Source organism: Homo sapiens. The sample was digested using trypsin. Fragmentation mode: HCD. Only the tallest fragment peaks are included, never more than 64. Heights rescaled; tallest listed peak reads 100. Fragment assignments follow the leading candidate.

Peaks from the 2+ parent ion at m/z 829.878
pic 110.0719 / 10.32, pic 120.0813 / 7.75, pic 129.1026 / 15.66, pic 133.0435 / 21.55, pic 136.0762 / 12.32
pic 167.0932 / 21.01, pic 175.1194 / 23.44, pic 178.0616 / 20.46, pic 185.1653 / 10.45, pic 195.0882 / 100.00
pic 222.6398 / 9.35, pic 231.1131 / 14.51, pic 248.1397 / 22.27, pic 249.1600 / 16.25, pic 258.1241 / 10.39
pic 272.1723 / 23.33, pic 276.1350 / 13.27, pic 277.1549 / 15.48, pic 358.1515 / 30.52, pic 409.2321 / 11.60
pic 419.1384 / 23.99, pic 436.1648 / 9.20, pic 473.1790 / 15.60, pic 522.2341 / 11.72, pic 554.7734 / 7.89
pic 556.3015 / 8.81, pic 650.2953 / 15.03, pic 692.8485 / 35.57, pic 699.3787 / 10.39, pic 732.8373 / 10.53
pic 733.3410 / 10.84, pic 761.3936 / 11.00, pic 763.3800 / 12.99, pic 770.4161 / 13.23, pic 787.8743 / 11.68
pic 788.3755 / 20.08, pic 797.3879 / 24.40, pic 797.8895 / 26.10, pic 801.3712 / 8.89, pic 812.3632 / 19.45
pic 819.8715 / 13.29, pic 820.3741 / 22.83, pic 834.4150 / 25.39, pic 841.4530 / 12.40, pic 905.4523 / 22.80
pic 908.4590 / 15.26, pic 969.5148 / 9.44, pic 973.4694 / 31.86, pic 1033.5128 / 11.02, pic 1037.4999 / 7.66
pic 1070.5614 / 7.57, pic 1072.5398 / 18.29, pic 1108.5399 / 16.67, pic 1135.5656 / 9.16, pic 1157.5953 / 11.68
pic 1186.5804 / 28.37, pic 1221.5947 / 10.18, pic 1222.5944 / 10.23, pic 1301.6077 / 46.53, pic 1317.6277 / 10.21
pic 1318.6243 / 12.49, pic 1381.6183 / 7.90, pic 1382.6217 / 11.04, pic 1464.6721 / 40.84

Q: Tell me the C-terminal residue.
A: It is arginine (R).

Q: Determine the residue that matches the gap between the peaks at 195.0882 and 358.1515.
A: Between the peaks lies a gap of 163.0633, matching tyrosine (Y), for which the residue mass is 163.0633.

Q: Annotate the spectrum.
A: y1 at 175.12; y2 at 272.17; y3 at 409.23; y4 at 556.30; y8 at 973.47; y9 at 1072.54; y10 at 1186.58; y11 at 1301.61; y12 at 1464.67; y12(2+) at 732.84; y13(2+) at 801.37; b2 at 195.09; b3 at 358.15; b4 at 473.18; a2 at 167.09; imm. H at 110.07; imm. F at 120.08; imm. C(cam) at 133.04; imm. Y at 136.08; y12(2+)+i at 733.34

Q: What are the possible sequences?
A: GHYN[+0.9840]NVSC[+57.0215]AVFHPR, 99%

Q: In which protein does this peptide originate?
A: Coatomer subunit alpha (COPA, P53621), residues 247 to 260.

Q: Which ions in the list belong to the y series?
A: y1, y2, y3, y4, y8, y9, y10, y11, y12 and y13.